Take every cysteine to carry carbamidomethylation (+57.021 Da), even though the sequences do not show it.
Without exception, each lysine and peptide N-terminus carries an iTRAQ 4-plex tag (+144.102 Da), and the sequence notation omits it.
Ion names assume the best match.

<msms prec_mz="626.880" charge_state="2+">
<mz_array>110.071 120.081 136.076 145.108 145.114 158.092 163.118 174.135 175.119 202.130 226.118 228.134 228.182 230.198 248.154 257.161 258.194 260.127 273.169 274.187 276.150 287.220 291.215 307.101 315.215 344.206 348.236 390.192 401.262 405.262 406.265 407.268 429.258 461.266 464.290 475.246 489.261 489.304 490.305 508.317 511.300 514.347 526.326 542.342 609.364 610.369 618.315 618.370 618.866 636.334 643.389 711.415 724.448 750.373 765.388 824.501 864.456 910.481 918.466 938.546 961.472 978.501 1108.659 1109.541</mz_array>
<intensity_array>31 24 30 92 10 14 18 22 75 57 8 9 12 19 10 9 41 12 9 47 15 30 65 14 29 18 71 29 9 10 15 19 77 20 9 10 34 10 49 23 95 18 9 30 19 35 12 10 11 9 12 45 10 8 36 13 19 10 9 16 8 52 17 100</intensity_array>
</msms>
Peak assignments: 291.215: y1; 348.236: y2; 511.300: y3; 610.369: y4; 711.415: y5; 824.501: y6; 938.546: y7; 202.130: b1; 315.215: b2; 429.258: b3; 542.342: b4; 643.389: b5; 274.187: y1-NH3; 461.266: y7-NH3^2+; 724.448: b6-H2O; 174.135: a1; 287.220: a2; 401.262: a3; 514.347: a4; 618.370: prec-NH3^2+; 228.134: internal IN; 136.076: imm. Y; 145.108: cleaved tag; 618.866: prec-NH3^2+ M+1
Top candidate: GINLTVYGK
Reliability: 99%
Modified residues: only the fixed ones
Formula: C52[13C]6H97N13[15N]2O15
Bonds covered: 8 of 8
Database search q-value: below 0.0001
Observed mass: 1251.745 Da
Order taken from the database: none

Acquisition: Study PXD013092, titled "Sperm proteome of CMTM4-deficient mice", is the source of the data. The sample under study is from Mus musculus. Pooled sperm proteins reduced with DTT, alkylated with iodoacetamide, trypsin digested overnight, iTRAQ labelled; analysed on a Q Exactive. The sample: material: sperm; itraq mix: Cmtm4 knockout and wild type. Protein digestion was performed with trypsin. Recorded on Q Exactive.